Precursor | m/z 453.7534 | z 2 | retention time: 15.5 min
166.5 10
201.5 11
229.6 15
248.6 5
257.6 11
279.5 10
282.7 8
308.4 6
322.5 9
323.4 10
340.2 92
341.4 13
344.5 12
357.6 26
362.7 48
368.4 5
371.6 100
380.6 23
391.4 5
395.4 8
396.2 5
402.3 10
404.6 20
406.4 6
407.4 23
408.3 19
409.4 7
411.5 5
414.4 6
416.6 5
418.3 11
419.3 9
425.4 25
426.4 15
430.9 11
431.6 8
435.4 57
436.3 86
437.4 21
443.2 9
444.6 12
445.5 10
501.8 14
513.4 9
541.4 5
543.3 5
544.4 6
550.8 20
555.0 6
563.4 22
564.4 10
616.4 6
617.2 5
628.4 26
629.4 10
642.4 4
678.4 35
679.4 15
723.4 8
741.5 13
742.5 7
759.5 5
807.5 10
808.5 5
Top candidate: VEDRKLF
Match confidence: secure, 99%
Modified residues: none | Mass error: -5.3 ppm | Measured neutral mass: 905.492 Da | Peptide ends: one end was not made by the enzyme
Fragment matches:
166.5 10 none
201.5 11 none
229.6 15 none
248.6 5 none
257.6 11 none
279.5 10 none
282.7 8 none
308.4 6 none
322.5 9 none
323.4 10 none
340.2 92 none
341.4 13 none
344.5 12 none
357.6 26 none
362.7 48 none
368.4 5 none
371.6 100 b6++
380.6 23 none
391.4 5 none
395.4 8 none
396.2 5 none
402.3 10 none
404.6 20 none
406.4 6 none
407.4 23 y3
408.3 19 none
409.4 7 none
411.5 5 none
414.4 6 none
416.6 5 none
418.3 11 none
419.3 9 none
425.4 25 none
426.4 15 none
430.9 11 none
431.6 8 none
435.4 57 none
436.3 86 none
437.4 21 none
443.2 9 none
444.6 12 none
445.5 10 none
501.8 14 none
513.4 9 none
541.4 5 none
543.3 5 none
544.4 6 none
550.8 20 none
555.0 6 none
563.4 22 y4
564.4 10 y4 isotope
616.4 6 none
617.2 5 none
628.4 26 b5
629.4 10 b5 isotope
642.4 4 none
678.4 35 y5
679.4 15 y5 isotope
723.4 8 b6-H2O
741.5 13 b6
742.5 7 b6 isotope
759.5 5 none
807.5 10 y6
808.5 5 y6 isotope

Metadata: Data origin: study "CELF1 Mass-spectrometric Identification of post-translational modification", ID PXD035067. Organism(s): Homo sapiens. Recorded for this sample: strain: MCF-10A; material: cells, GFP-CELF1 immunoprecipitate gel band; genotype: overexpression of GFP-tagged wild-type CELF1; extract: chymotrypsin digest. The peptides result from digestion with chymotrypsin. How were the spectra acquired? On Orbitrap Fusion Lumos, using CID. Fragment tolerance: 0.5 m/z.